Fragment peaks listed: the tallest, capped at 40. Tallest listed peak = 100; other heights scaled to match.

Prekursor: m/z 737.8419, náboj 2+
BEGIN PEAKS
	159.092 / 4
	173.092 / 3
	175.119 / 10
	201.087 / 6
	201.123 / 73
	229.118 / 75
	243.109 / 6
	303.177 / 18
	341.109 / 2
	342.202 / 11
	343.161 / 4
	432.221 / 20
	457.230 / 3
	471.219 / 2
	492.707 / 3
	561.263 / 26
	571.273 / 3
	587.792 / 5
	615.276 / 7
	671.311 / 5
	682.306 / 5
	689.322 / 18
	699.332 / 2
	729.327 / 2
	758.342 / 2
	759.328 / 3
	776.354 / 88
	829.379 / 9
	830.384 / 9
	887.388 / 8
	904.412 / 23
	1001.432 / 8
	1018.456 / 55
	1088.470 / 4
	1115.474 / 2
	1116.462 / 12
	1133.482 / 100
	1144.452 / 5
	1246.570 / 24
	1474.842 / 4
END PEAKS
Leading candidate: DLLDNQSQEEQR (almost certain, 99%)
Formula: C58H95N19O26
Calculated mass: 1473.6696 Da
Error: -0.2 ppm
Intensity explained: 92%
Cleavages seen: 10 of 11
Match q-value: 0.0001
Source protein: Eukaryotic translation initiation factor 4 gamma 3 (Eif4g3, Q80XI3)
Residues: 1153-1164
Stretches of unproven order: D1-L2
Annotation: 175.119 [y1], 201.123 [a2], 229.118 [b2], 243.109 [internal-NQ], 303.177 [y2], 342.202 [b3], 343.161 [internal-LDN], 432.221 [y3], 457.230 [b4], 471.219 [internal-LDNQ], 561.263 [y4], 571.273 [b5], 615.276 [y10-NH3²⁺], 671.311 [y5-H2O], 682.306 [b6-NH3], 689.322 [y5], 699.332 [b6], 729.327 [p-NH3²⁺], 758.342 [y6-H2O], 759.328 [y6-NH3], 776.354 [y6], 887.388 [y7-NH3], 904.412 [y7], 1001.432 [y8-NH3], 1018.456 [y8], 1115.474 [y9-H2O], 1116.462 [y9-NH3], 1133.482 [y9], 1246.570 [y10]

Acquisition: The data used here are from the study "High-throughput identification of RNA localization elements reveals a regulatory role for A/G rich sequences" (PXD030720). The biological source of the sample is Mus musculus. Sample details: material: RNA pull-down eluate from differentiated neuronal cell lysate; extract: desthiobiotinylated RNA affinity purification. For digestion, trypsin was used. Analysis was carried out on Q Exactive HF. Fragment peaks have been charge-reduced to 1+ wherever their charge could be determined.